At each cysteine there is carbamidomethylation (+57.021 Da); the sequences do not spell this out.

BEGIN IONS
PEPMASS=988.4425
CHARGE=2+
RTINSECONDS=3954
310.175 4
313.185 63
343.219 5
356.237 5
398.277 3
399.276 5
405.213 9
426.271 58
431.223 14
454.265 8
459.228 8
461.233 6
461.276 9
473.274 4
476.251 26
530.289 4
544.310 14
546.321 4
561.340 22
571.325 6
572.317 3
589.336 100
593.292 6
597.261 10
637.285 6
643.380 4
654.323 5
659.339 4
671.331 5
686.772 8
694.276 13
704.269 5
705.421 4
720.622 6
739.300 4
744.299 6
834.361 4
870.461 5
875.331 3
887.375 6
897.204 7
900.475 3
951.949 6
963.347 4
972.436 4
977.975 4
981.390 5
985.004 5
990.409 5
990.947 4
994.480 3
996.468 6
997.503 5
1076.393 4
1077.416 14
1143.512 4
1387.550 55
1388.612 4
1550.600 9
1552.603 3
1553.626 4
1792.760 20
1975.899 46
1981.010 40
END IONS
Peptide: ALQLYPDVNSM(ox)MDGDYK (confidence 50%) or ALQLYPDVNSMM(ox)DGDYK (confidence 40%)
Identified fragments for the first candidate: 310.175 is y2+ | 313.185 is b3+ | 398.277 is a4+ | 405.213 is int(QLY) | 426.271 is b4+ | 561.340 is a5+ | 571.325 is b5-H2O+ | 572.317 is b5-NH3+ | 589.336 is b5+ | 597.261 is y5+ | 694.276 is y12++ | 875.331 is y7+ | 887.375 is y15-H2O++ | 900.475 is b8+ | 997.503 is b9-NH3+ | 1076.393 is y9+ | 1387.550 is y12+ | 1550.600 is y13+

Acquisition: Organism: Flavobacterium johnsoniae. Experimental condition: medium: CYE medium. The protease here was trypsin. Tandem mass spectra were obtained on timsTOF Pro.